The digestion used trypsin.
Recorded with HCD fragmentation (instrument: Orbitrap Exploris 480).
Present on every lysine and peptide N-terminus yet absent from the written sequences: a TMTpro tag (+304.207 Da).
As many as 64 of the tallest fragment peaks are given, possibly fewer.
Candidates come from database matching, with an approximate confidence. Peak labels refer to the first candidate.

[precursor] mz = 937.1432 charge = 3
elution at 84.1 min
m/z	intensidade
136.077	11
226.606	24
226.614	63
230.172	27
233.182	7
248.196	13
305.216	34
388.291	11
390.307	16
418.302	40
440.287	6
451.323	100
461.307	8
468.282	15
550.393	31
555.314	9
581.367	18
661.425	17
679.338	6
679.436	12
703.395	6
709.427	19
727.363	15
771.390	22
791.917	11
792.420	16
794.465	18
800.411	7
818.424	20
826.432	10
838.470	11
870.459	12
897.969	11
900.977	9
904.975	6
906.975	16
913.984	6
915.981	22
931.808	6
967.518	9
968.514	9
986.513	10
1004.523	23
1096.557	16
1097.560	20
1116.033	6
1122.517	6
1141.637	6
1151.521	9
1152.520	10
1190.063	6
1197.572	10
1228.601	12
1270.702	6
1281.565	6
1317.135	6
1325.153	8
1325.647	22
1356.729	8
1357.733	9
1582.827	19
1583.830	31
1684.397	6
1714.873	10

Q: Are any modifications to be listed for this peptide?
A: No, there is none to report.

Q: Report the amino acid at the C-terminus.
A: Lysine, K.

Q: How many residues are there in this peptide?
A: Peptide length = 19 residues.

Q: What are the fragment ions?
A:
451.323 → y(1)
1141.637 → y(7)
1356.729 → y(10)
1582.827 → y(12)
791.917 → y(12)²⁺
418.302 → b(1)
581.367 → b(2)
709.427 → b(3)
838.470 → b(4)
967.518 → b(5)
1096.557 → b(6)
390.307 → a(1)
136.077 → Imm-Y
305.216 → whole tag
792.420 → y(12)²⁺ 13C
968.514 → b(5) 13C
1097.560 → b(6) 13C
1357.733 → y(10) 13C
1583.830 → y(12) 13C

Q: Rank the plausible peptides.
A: IYQEEEMPESGAGSEFNRK (confident)

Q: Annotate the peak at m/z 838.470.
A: For m/z 838.470, the assignment is b(4): the first 4 residues (IYQE), charge 1+.